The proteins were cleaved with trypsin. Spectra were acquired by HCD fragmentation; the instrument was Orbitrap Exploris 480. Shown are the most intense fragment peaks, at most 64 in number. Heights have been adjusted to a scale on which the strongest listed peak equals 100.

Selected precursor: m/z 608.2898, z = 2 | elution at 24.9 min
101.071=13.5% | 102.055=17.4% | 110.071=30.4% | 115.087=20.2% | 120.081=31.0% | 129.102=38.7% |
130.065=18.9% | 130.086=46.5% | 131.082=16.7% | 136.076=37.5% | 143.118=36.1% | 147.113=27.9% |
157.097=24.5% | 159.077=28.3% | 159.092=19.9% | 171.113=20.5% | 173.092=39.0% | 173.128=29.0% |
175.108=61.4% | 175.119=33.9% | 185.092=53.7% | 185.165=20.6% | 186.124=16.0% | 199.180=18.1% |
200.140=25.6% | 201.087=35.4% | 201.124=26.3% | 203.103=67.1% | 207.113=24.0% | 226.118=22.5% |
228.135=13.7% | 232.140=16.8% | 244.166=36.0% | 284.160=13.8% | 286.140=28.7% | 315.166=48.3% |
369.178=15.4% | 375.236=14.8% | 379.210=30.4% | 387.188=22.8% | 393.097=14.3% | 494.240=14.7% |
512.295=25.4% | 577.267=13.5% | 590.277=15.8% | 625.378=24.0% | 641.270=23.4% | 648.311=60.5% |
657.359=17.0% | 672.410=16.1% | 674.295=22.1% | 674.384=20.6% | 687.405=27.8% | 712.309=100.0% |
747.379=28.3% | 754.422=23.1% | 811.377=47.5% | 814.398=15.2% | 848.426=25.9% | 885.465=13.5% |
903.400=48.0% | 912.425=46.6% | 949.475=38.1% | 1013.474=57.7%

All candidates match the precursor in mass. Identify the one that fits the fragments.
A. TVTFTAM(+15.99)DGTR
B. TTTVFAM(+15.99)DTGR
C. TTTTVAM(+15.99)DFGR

TTTTVAM(+15.99)DFGR, candidate C. b and y ion matches: 2 for A, 5 for B and 10 for C.

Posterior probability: 0.99
Peak labels:
175.119,y1
232.140,y2
379.210,y3
494.240,y4
641.270,y5
712.309,y6
811.377,y7
912.425,y8
1013.474,y9
203.103,b2
648.311,y6-CH4SO
747.379,y7-CH4SO
848.426,y8-CH4SO
949.475,y9-CH4SO
185.092,b2-H2O
286.140,b3-H2O
387.188,b4-H2O
175.108,a2
120.081,immonium F